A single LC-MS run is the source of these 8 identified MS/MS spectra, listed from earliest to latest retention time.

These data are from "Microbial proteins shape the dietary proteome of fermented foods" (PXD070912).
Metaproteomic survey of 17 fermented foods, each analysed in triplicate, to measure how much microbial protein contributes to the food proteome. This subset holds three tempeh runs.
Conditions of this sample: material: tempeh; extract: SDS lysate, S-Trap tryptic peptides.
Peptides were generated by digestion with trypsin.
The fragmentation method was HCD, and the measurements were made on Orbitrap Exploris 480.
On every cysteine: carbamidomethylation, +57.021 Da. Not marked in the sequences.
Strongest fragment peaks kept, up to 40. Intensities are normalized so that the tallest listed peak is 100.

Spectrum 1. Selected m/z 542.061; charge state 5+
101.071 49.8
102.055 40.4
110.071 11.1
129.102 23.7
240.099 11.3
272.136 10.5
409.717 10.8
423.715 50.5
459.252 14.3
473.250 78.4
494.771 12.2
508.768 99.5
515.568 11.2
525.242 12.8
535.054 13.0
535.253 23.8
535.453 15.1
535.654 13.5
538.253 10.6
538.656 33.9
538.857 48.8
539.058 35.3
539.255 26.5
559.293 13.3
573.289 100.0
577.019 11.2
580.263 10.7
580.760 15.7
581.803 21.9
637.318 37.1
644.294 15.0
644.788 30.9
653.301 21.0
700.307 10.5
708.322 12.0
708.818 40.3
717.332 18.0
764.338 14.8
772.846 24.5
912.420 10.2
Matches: {"RDRDFGVVAEQQQQHHQEDQQK": "90%"}
PTMs: none
Backbone bonds with an ion: 9 of 21
Matched peaks:
101.071 → Q immonium
102.055 → E immonium
110.071 → H immonium
129.102 → y1-H2O
272.136 → b2
423.715 → b7(2+)
473.250 → b8(2+)
508.768 → b9(2+)
525.242 → y8(2+)
538.656 → parent-NH3(5+)
538.857 → parent-NH3(5+) 13C
539.058 → parent-NH3(5+) 13C2
539.255 → parent-NH3(5+) 13C3
573.289 → b10(2+)
580.263 → y9-H2O(2+)
580.760 → y9-NH3(2+)
637.318 → b11(2+)
644.294 → y10-H2O(2+)
644.788 → y10-NH3(2+)
653.301 → y10(2+)
708.322 → y11-H2O(2+)
708.818 → y11-NH3(2+)
717.332 → y11(2+)
772.846 → y12-NH3(2+)
912.420 → y7

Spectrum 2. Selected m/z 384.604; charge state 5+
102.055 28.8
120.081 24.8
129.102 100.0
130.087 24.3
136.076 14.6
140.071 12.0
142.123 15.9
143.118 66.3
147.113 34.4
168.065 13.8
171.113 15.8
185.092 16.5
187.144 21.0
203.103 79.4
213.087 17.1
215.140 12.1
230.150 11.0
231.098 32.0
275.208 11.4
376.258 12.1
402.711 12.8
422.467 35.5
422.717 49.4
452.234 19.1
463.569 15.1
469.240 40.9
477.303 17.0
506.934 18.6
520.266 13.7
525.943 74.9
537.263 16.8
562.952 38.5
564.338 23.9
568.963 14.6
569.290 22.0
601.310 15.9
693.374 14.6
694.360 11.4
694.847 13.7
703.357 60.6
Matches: {"LTEGLGFKHDQESTTKK": "99%"}
PTMs: none
Backbone bonds with an ion: 12 of 16
Matched peaks:
102.055 → E immonium
120.081 → F immonium
129.102 → y1-H2O
130.087 → y1-NH3
143.118 → int. GL-CO
147.113 → y1
171.113 → int. GL
185.092 → int. TT-H2O
187.144 → a2
203.103 → int. TT
213.087 → int. TE-H2O
215.140 → b2
230.150 → y4-H2O(2+)
231.098 → int. TE
275.208 → y2
376.258 → y3
402.711 → y7-NH3(2+)
469.240 → y12(3+)
477.303 → y4
506.934 → y13(3+)
525.943 → y14(3+)
537.263 → y9(2+)
564.338 → y5
568.963 → y15(3+)
601.310 → y10(2+)
693.374 → y6
694.360 → y12-H2O(2+)
694.847 → y12-NH3(2+)
703.357 → y12(2+)

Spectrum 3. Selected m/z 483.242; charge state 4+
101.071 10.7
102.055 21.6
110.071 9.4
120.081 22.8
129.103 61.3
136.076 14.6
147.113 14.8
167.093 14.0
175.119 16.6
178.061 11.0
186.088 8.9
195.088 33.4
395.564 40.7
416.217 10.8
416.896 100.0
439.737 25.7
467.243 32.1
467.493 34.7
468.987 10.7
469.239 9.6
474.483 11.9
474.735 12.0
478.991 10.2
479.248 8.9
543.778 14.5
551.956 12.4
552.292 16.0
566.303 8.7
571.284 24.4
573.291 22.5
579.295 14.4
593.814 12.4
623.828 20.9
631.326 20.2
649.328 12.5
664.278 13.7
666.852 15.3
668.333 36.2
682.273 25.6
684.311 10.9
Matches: {"GHEDKDARDTLEM[Oxidation]IKR": "90%"}
PTMs: oxidation on M13
Backbone bonds with an ion: 5 of 15
Matched peaks:
102.055 → E immonium
110.071 → H immonium
167.093 → a2
175.119 → y1
195.088 → b2
416.896 → y10(3+)
467.243 → parent-CH4SO(4+)
467.493 → parent-CH4SO(4+) 13C
468.987 → y15(4+)
469.239 → y15(4+) 13C
478.991 → parent-NH3(4+)
579.295 → y14(3+)
664.278 → b6-H2O
682.273 → b6
684.311 → b12(2+)

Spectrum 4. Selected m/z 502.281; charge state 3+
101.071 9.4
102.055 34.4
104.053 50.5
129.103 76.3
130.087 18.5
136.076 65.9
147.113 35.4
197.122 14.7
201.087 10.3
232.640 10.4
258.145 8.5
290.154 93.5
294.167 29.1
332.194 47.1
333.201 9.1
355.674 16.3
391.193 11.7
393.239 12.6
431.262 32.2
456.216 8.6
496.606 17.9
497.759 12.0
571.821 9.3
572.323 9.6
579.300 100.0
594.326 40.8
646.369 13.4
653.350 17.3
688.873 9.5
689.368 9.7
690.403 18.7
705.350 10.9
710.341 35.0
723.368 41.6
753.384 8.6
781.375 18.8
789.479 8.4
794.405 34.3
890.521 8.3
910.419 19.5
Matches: {"KDDQKTVDTTLLK": "90%"}
PTMs: none
Backbone bonds with an ion: 5 of 12
Matched peaks:
101.071 → Q immonium
129.103 → y1-H2O
130.087 → y1-NH3
147.113 → y1
496.606 → parent-NH3(3+)
688.873 → y12(2+)
689.368 → y12(2+) 13C
690.403 → y6
789.479 → y7
890.521 → y8
Another precursor seems to contribute: RHVADMAEYVGQK (3+, m/z 501.92): b2 294.167, y3 332.194, b3 393.239, y4 431.262, b5 579.300, y5 594.326, b6 710.341, y6 723.368, b7 781.375, y7 794.405, b8 910.419

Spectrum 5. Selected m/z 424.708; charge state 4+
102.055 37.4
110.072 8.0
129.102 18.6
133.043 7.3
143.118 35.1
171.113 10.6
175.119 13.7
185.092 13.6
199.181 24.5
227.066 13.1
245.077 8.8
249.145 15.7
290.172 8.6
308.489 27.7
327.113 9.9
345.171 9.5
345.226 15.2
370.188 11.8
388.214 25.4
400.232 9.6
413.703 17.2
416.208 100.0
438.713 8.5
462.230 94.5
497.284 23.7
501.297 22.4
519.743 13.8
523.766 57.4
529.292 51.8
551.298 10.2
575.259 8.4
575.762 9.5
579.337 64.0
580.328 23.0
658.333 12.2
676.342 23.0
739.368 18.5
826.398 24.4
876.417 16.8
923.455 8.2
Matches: {"RGMAIEDPSCPHGIR": "99%"}
PTMs: only the fixed ones
Backbone bonds with an ion: 10 of 14
Matched peaks:
102.055 → E immonium
110.072 → H immonium
133.043 → C(cam) immonium
143.118 → int. GI-CO
171.113 → int. GI
175.119 → y1
185.092 → int. PS
227.066 → int. ED-H2O
245.077 → int. ED
290.172 → y5(2+)
308.489 → y8(3+)
345.171 → b3
345.226 → y3
370.188 → y6(2+)
388.214 → a4
413.703 → y7(2+)
416.208 → b4
462.230 → y8(2+)
501.297 → a5
519.743 → y9(2+)
529.292 → b5
575.259 → y10-H2O(2+)
575.762 → y10-H2O(2+) 13C
579.337 → y5
658.333 → b6
739.368 → y6
826.398 → y7
923.455 → y8

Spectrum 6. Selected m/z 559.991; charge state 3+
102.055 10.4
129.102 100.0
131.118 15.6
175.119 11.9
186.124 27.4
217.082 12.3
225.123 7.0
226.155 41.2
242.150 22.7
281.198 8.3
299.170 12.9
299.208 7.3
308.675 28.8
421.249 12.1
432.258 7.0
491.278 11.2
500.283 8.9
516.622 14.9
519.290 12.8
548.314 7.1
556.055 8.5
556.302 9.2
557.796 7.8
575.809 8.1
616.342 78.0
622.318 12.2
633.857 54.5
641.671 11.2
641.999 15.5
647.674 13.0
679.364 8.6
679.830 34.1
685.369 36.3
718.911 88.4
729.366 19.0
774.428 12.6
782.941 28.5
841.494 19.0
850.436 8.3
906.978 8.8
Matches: {"IQGIPHLRPAEYKR": "90%"}
PTMs: none
Backbone bonds with an ion: 5 of 13
Matched peaks:
102.055 → E immonium
175.119 → y1
225.123 → b2-NH3
242.150 → b2
299.170 → b3
633.857 → y10(2+)
718.911 → y12(2+)
774.428 → y13-NH3(2+)
782.941 → y13(2+)

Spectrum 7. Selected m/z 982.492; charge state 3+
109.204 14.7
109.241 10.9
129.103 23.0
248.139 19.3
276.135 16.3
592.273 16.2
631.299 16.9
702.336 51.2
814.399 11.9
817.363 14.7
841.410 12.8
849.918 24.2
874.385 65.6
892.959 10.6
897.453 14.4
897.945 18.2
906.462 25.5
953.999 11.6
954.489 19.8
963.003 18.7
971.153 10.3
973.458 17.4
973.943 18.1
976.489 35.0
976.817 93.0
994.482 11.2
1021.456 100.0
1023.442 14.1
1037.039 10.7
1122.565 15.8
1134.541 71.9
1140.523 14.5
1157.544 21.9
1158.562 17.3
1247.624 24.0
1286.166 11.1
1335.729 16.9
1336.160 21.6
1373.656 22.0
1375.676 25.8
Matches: {"QFTTCLSRYPTSKGAIIFGDAPNNMR": "90%"}
PTMs: only the fixed ones
Backbone bonds with an ion: 12 of 25
Matched peaks:
248.139 → a2
276.135 → b2
631.299 → y5
702.336 → y6
814.399 → b14(2+)
817.363 → y7
841.410 → b15-NH3(2+)
849.918 → b15(2+)
874.385 → y8
897.453 → b16-H2O(2+)
897.945 → b16-NH3(2+)
906.462 → b16(2+)
953.999 → b17-H2O(2+)
954.489 → b17-NH3(2+)
963.003 → b17(2+)
976.489 → y18(2+)
976.817 → parent-NH3(3+)
994.482 → b8
1021.456 → y9
1122.565 → b20(2+)
1134.541 → y10
1140.523 → b9-NH3
1157.544 → b9
1247.624 → y11
1375.676 → y13

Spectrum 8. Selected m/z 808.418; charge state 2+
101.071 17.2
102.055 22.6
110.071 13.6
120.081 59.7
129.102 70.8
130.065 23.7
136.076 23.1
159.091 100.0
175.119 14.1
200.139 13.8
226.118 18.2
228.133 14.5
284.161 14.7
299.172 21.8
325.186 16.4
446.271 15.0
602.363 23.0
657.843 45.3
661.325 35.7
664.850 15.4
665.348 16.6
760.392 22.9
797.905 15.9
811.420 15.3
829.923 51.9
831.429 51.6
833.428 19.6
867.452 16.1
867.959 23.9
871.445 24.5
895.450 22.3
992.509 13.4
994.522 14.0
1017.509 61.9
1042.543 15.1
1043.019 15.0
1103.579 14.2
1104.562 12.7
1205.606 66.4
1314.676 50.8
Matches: {"TSIPSIWAVGDVTNR": "90%"}
PTMs: none
Backbone bonds with an ion: 6 of 14
Matched peaks:
159.091 → W immonium
175.119 → y1
284.161 → b3-H2O
657.843 → y12(2+)
661.325 → y6
760.392 → y7
831.429 → y8
1017.509 → y9
1314.676 → y12
Another precursor seems to contribute: LNALKPDNRIESEGGFIETWNPNNKPFQCAGVALSR (5+, m/z 809.41): b2 228.133, b3 299.172, y4 446.271, y6 602.363, y8 833.428, y11 1205.606